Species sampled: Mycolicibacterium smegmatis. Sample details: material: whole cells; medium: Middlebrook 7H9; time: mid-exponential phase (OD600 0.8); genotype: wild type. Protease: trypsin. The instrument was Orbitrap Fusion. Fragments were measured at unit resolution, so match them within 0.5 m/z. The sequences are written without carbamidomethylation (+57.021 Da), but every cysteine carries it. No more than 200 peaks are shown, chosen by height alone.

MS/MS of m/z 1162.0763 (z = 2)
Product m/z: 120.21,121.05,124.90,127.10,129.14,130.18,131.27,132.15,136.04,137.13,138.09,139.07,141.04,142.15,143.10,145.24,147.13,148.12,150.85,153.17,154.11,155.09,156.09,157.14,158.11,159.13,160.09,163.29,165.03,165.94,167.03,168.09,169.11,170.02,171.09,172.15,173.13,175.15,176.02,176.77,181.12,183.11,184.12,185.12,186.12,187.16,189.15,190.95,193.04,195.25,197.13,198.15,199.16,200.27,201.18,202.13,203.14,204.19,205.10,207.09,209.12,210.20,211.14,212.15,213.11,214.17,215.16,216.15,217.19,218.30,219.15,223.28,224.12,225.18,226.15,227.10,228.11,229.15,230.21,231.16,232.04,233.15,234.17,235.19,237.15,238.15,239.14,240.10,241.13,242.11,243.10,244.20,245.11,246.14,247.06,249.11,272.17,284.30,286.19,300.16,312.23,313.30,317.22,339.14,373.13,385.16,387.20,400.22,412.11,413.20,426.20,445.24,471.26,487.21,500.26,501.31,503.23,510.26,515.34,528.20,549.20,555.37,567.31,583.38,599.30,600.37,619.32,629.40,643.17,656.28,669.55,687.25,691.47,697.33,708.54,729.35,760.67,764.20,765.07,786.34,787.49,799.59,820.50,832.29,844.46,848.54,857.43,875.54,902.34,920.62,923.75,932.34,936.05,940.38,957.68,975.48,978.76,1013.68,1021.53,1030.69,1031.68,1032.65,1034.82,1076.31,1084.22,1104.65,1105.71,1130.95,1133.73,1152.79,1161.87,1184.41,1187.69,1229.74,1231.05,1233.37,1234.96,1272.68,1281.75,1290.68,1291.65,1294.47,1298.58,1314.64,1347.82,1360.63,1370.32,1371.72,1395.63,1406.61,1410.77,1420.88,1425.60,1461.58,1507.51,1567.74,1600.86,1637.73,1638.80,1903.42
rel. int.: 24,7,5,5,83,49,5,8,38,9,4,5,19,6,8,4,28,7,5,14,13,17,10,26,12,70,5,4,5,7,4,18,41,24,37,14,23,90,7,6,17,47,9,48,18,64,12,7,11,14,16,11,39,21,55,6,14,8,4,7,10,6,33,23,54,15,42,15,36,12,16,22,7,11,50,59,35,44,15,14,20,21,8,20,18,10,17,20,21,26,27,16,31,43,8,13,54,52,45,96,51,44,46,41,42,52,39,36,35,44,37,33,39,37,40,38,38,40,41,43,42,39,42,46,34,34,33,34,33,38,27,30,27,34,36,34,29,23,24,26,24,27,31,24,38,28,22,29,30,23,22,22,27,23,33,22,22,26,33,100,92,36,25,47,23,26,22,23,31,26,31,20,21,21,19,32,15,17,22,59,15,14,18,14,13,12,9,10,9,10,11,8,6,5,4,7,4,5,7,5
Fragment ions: 120.21 [Imm-F], 157.14 [y1-H2O], 159.13 [a2], 169.11 [b2-H2O], 175.15 [y1], 187.16 [b2], 246.14 [y2], 272.17 [a3], 300.16 [b3], 317.22 [y3], 413.20 [b4], 500.26 [b5], 729.35 [y7], 844.46 [y8], 957.68 [y9], 1104.65 [y10], 1105.71 [y10 M+1], 1272.68 [y12-H2O], 1290.68 [y12], 1291.65 [y12 M+1], 1461.58 [b14-H2O], 1637.73 [y15]
Best candidate: DAILSGEFAEGEFIDEVALAAR
How sure: 0.99
Molecular formula: C103H159N25O36; Measured neutral mass: 2322.138 Da; Order not fixed by the main ion series: D1-A2, G6-E7, F8-E10, G11-E12, E16-L19